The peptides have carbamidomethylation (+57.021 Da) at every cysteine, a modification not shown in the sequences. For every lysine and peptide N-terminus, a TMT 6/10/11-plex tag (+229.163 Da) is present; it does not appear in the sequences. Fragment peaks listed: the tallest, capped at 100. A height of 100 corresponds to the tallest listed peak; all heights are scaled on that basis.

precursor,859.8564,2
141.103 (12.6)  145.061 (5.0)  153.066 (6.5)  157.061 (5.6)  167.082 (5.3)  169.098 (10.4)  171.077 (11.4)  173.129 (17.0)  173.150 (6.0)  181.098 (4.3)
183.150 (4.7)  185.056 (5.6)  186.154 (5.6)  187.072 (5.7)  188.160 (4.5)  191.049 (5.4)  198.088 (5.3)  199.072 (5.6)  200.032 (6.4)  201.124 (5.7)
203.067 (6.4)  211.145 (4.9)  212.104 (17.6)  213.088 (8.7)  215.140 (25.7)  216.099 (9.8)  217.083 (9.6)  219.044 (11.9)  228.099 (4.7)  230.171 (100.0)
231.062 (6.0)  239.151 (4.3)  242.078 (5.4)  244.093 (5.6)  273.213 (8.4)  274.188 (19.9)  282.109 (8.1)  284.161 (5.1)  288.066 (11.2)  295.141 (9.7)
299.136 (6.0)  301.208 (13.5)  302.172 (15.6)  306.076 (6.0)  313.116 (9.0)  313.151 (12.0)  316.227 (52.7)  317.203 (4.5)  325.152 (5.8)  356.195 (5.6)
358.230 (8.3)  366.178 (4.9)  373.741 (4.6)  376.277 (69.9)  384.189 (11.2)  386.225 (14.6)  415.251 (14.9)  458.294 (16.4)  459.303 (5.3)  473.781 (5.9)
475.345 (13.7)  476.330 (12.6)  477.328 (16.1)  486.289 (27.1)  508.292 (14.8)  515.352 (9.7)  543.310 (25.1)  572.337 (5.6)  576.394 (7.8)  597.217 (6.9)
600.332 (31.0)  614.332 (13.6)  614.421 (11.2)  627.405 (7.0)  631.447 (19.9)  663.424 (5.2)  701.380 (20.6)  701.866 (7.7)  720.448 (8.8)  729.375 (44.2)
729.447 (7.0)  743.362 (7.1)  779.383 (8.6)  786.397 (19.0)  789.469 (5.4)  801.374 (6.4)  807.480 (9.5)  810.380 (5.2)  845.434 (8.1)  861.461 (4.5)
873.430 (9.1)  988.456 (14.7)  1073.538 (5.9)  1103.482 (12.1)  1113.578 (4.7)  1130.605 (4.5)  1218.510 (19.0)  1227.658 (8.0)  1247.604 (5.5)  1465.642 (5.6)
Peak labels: 200.032 is y1, 313.116 is y2, 301.208 is b1, 358.230 is b2, 415.251 is b3, 486.289 is b4, 543.310 is b5, 600.332 is b6, 729.375 is b7, 786.397 is b8, 873.430 is b9, 988.456 is b10, 1103.482 is b11, 1218.510 is b12, 215.140 is y2-H3PO4, 302.172 is y3-H3PO4, 273.213 is a1, 458.294 is a4, 572.337 is a6, 701.380 is a7, 845.434 is a9, 244.093 is internal-GGE, 230.171 is tag ion, 459.303 is a4 isotope
Interpretation: AGGAGGEGSDDDTSLT[+79.9663]
Match probability: 0.50
Could also be: AGGAGGEGSDDDTS[+79.9663]LT, probability 0.45; AGGAGGEGSDDDT[+79.9663]SLT, probability 0.05
Source protein: START domain-containing protein 10 (Stard10, Q9JMD3); Protein's organism: Mus musculus; Neutral mass: 1717.698 Da

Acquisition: The sample comes from Mus musculus. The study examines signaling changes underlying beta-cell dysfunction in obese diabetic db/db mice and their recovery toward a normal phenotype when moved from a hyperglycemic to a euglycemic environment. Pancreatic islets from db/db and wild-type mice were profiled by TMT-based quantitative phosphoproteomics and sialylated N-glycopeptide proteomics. Experimental condition: strain: C57BL/6J; material: pancreatic islets.